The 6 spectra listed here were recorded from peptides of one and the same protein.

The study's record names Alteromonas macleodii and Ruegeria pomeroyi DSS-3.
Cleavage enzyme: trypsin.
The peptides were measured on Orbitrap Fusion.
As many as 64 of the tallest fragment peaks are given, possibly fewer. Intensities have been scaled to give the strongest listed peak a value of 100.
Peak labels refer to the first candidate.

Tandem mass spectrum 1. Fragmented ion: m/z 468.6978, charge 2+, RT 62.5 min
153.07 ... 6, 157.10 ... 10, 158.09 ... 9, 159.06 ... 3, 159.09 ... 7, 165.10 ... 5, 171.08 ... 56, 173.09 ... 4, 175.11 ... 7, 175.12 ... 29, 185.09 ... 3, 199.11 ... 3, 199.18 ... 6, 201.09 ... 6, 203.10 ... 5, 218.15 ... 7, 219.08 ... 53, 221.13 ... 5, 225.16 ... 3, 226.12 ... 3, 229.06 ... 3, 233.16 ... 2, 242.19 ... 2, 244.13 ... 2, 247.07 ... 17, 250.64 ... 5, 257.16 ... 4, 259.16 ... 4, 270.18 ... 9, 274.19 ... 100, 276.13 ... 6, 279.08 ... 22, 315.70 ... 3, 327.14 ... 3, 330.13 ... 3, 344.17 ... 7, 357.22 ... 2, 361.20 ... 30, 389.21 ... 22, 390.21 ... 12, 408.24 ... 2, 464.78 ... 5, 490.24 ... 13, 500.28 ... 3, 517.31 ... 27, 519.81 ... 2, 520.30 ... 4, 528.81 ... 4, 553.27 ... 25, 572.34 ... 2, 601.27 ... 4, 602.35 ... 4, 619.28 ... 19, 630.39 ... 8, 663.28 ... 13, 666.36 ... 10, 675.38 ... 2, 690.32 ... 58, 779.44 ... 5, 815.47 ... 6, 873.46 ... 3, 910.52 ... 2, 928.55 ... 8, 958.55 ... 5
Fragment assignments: 175.12 y1 +R; 361.20 y2 +W; 490.24 y3 +E; 619.28 y4 +E; 690.32 y5 +A; 247.07 b2 +DM; 158.09 y1-17; 344.17 y2-17; 601.27 y4-18; 229.06 b2-18; 219.08 a2; 330.13 int(AEE); 159.09 immonium W
Match: DMAEEWR
Probability correct: 0.99
Further peaks fit a co-eluting peptide: GVLIYGTGR (2+), giving 157.10 b2; 270.18 b3; 390.21 y4; 553.27 y5; 666.36 y6; 779.44 y7

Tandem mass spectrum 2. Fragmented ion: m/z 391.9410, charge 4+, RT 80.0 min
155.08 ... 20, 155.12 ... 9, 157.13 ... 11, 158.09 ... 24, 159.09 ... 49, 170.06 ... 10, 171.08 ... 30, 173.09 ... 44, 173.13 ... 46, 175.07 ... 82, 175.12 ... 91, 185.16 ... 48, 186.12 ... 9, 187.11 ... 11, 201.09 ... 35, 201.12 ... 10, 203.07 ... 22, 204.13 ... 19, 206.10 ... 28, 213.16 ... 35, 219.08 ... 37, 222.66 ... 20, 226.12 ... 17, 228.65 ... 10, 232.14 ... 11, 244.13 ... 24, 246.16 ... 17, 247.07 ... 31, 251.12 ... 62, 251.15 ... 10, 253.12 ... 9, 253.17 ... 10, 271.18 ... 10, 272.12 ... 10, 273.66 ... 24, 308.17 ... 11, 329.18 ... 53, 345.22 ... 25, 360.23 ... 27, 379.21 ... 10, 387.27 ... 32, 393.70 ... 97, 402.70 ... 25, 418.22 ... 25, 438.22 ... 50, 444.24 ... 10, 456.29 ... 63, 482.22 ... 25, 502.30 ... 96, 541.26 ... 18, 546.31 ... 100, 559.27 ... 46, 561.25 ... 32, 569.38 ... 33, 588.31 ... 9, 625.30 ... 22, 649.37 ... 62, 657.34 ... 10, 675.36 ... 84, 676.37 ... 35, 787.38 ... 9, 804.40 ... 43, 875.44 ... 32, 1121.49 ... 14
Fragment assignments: 204.13 y2 +GK; 360.23 y3 +R; 546.31 y4 +W; 273.66 y4^2+; 675.36 y5 +E; 804.40 y6 +E; 402.70 y6^2+; 875.44 y7 +A; 438.22 y7^2+; 561.25 y9^2+ +DM; 625.30 y10^2+ +K; 203.07 b2 +DS; 444.24 b4 +LK; 559.27 b5 +D; 186.12 y2-18; 187.11 y2-17; 657.34 y5-18; 329.18 y5-18^2+; 393.70 y6-18^2+; 541.26 b5-18; 175.07 a2; 173.09 int(AE-28); 173.13 int(SL-28); 201.09 int(AE); 201.12 int(SL); 219.08 int(DM-28); 244.13 int(KD); 247.07 int(DM); 159.09 immonium W
Match: DSLKDMAEEWRGK
Probability correct: 0.99

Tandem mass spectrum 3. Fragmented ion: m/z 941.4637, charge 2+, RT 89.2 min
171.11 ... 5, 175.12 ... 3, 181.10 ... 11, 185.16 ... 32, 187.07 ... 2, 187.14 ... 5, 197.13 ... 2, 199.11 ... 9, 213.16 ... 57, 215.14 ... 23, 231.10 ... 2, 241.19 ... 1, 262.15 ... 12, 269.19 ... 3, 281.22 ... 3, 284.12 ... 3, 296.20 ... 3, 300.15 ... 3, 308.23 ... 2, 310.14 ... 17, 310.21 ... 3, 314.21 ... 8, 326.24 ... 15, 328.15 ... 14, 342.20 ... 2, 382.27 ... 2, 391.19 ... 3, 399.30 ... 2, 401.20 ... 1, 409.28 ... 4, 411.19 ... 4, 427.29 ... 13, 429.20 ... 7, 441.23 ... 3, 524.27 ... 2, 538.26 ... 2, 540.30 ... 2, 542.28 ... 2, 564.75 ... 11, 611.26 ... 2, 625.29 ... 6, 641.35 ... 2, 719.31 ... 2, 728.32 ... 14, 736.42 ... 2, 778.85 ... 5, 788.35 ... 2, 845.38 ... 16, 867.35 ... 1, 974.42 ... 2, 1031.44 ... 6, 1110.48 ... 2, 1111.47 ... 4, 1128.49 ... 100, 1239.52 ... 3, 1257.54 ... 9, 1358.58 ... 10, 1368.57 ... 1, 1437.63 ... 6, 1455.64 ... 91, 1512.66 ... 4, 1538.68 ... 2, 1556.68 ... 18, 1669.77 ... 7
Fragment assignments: 175.12 y1 +R; 262.15 y2 +S; 391.19 y3 +E; 538.26 y4 +F; 625.29 y5 +S; 788.35 y6 +Y; 845.38 y7 +G; 974.42 y8 +E; 1031.44 y9 +G; 1128.49 y10 +P; 564.75 y10^2+; 1257.54 y11 +E; 1358.58 y12 +T; 1455.64 y13 +P; 728.32 y13^2+; 1556.68 y14 +T; 778.85 y14^2+; 1669.77 y15 +I; 213.16 b2 +LV; 326.24 b3 +I; 427.29 b4 +T; 1110.48 y10-18; 1111.47 y10-17; 1239.52 y11-18; 1437.63 y13-18; 719.31 y13-18^2+; 1538.68 y14-18; 308.23 b3-18; 409.28 b4-18; 736.42 b7-18; 185.16 a2; 399.30 a4; 171.11 int(TP-28); 181.10 int(TP-18); 187.07 int(GE); 187.14 int(IT-28); 197.13 int(IT-18); 199.11 int(TP); 215.14 int(IT); 231.10 int(TE); 284.12 int(EPG); 296.20 int(VIT-18); 300.15 int(TPT); 310.14 int(PTE-18); 314.21 int(VIT); 328.15 int(PTE); 429.20 int(TPTE); 611.26 int(PTEPGE)
Match: LVITPTEPGEGYSFESR
Probability correct: 0.99

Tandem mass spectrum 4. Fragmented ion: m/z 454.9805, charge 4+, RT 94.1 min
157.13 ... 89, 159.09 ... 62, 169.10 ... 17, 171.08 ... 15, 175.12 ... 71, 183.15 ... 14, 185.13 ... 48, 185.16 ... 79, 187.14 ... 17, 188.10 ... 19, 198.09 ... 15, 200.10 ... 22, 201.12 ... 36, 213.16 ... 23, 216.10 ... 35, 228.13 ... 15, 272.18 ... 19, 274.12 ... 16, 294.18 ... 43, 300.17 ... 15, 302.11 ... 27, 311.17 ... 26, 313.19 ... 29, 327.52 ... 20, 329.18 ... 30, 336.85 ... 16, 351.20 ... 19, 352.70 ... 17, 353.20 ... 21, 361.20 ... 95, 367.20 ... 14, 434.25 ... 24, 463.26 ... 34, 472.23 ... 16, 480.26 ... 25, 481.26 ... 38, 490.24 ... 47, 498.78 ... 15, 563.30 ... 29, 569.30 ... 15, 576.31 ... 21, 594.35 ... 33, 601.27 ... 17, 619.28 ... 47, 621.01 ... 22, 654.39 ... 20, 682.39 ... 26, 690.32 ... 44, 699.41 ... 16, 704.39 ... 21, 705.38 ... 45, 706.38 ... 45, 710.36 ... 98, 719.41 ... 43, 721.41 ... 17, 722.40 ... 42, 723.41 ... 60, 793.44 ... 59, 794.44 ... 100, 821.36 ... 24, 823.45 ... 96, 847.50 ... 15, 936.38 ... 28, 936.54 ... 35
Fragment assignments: 175.12 y1 +R; 361.20 y2 +W; 490.24 y3 +E; 619.28 y4 +E; 690.32 y5 +A; 821.36 y6 +M; 936.38 y7 +D; 169.10 b2 +AP; 498.78 b9^2+; 472.23 y3-18; 601.27 y4-18; 569.30 int(PIRDS); 682.39 int(PIRDSL); 159.09 immonium W
Match: APIRDSLKDMAEEWR
Probability correct: 0.99
Further peaks fit a co-eluting peptide: VLNTLLFEMKR (3+), giving 213.16 b2; 434.25 y3; 563.30 y4; 710.36 y5; 823.45 y6; 936.54 y7

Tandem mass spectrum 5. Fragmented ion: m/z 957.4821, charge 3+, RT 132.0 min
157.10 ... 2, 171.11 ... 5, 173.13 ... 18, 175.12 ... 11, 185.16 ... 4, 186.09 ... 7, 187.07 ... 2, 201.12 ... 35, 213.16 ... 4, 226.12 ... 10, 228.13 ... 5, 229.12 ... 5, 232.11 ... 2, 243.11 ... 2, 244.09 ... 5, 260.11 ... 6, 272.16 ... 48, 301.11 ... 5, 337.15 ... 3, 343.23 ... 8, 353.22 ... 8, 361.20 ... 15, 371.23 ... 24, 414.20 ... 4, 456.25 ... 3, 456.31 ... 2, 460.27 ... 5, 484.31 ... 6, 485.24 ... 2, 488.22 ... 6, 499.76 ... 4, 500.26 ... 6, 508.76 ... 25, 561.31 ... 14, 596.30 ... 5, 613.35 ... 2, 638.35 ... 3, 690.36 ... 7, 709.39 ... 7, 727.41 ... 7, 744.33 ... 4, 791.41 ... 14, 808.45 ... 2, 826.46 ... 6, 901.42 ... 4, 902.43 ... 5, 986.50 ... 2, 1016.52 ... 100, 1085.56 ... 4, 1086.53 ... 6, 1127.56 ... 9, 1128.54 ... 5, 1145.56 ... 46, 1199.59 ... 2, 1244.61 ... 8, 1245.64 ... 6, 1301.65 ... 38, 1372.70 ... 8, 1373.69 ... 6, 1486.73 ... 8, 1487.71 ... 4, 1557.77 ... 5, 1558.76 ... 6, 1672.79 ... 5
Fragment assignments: 175.12 y1 +R; 361.20 y2 +W; 460.27 y3 +V; 561.31 y4 +T; 690.36 y5 +E; 791.41 y6 +T; 1016.52 y8 +PQ; 508.76 y8^2+; 1145.56 y9 +E; 1301.65 y11 +GV; 1486.73 y13 +NA; 1557.77 y14 +A; 1672.79 y15 +D; 201.12 b2 +SL; 272.16 b3 +A; 371.23 b4 +V; 484.31 b5 +L; 826.46 b9; 986.50 b10 +C[+57.0215]; 1085.56 b11 +V; 499.76 y8-18^2+; 353.22 b4-18; 638.35 b7-18; 709.39 b8-18; 808.45 b9-18; 173.13 a2; 343.23 a4; 456.31 a5; 157.10 int(GV); 171.11 int(AV); 185.16 int(VL-28); 186.09 int(AN); 187.07 int(DA); 213.16 int(VL); 226.12 int(PQ); 228.13 int(GAV); 229.12 int(LD); 232.11 int(VC[+57.0215]-28); 243.11 int(NAG); 244.09 int(DGA); 260.11 int(VC[+57.0215]); 301.11 int(DAN); 414.20 int(LDAN); 488.22 int(C[+57.0215]VLD)
Match: SLAVLDGAVC[+57.0215]VLDANAGVEPQTETVWR
Probability correct: 0.99

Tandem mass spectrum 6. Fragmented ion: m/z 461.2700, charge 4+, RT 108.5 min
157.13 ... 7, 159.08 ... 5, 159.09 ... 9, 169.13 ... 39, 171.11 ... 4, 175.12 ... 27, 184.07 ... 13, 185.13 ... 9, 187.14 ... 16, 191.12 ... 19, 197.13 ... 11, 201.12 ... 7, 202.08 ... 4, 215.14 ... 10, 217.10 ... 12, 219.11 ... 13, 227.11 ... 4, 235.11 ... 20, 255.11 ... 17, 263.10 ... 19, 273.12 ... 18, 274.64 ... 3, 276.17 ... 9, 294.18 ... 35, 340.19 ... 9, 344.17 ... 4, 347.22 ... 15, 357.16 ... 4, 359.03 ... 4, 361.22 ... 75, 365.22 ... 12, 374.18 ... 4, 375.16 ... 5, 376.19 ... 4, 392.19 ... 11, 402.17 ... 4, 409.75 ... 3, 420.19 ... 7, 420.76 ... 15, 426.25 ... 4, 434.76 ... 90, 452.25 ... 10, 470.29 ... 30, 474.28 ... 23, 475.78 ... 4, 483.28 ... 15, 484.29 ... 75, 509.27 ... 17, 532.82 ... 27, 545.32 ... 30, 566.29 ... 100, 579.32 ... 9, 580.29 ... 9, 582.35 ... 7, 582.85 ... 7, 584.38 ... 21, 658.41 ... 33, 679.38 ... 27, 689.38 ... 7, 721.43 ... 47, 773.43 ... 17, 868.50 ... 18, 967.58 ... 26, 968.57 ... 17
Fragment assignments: 294.18 y2 +FK; 365.22 y3 +A; 452.25 y4 +S; 509.27 y5 +G; 566.29 y6 +G; 679.38 y7 +L; 340.19 y7^2+; 584.38 b6; 721.43 b7 +H; 361.22 b7^2+; 868.50 b8 +F; 434.76 b8^2+; 967.58 b9 +V; 484.29 b9^2+; 532.82 b10^2+ +P; 582.35 b11^2+ +V; 276.17 y2-18; 274.64 y6-18^2+; 426.25 b8-17^2+; 475.78 b9-17^2+; 658.41 b13-18^2+; 157.13 int(LA-28); 159.08 int(GT); 169.13 int(VP-28); 171.11 int(LG); 184.07 int(GGS-18); 185.13 int(LA); 187.14 int(TL-28); 191.12 int(AF-28); 197.13 int(VP); 202.08 int(GGS); 215.14 int(TL); 219.11 int(AF); 273.12 int(GGSA); 582.85 b11^2+ M+1
Match: KGTLALHFVPVLGGSAFK
Probability correct: 0.99

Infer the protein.
Elongation factor G (fusA, Q5LMR4, Ruegeria pomeroyi).

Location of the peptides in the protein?
SLAVLDGAVCVLDANAGVEPQTETVWR (106-132), APIRDSLKDMAEEWR (209-223), DSLKDMAEEWRGK (213-225), DMAEEWR (217-223), KGTLALHFVPVLGGSAFK (258-275), LVITPTEPGEGYSFESR (525-541).

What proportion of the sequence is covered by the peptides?
That is 79 of 705 residues, so 11%.